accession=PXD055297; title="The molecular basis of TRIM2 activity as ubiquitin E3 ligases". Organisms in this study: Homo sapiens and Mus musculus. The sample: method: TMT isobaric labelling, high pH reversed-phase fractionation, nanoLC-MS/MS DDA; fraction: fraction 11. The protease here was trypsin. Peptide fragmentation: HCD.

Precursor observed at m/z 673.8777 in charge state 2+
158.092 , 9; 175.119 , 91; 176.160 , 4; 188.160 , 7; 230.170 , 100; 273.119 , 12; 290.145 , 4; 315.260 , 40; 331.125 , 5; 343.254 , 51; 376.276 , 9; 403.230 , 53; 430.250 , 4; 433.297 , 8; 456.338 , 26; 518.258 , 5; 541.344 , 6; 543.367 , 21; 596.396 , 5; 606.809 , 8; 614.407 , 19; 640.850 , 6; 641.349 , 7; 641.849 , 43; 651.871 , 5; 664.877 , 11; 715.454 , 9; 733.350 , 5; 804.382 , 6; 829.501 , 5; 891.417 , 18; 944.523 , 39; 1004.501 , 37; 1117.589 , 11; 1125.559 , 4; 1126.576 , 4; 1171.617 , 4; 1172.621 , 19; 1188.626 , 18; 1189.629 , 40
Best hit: (+229.16)-ILSATNDLDR
Conf.: confident, 99%
Modified residues: a TMT 6/10/11-plex tag on the N-terminus
Calculated monoisotopic mass: 1345.7404 Da
Mass error: +0.3 ppm
Intensity explained: 73%
Neutral mass: 1345.741 Da
Fragment assignments: y1-NH3 = 158.092 | y1 = 175.119 | tag ion = 230.170 | y2-NH3 = 273.119 | y2 = 290.145 | a1 = 315.260 | internal-TND = 331.125 | b1 = 343.254 | y3 = 403.230 | b2 = 456.338 | y4 = 518.258 | b3 = 543.367 | b4-H2O = 596.396 | b4 = 614.407 | precursor-H2O^2+ = 664.877 | b5 = 715.454 | y6 = 733.350 | y7 = 804.382 | b6 = 829.501 | y8 = 891.417 | b7 = 944.523 | y9 = 1004.501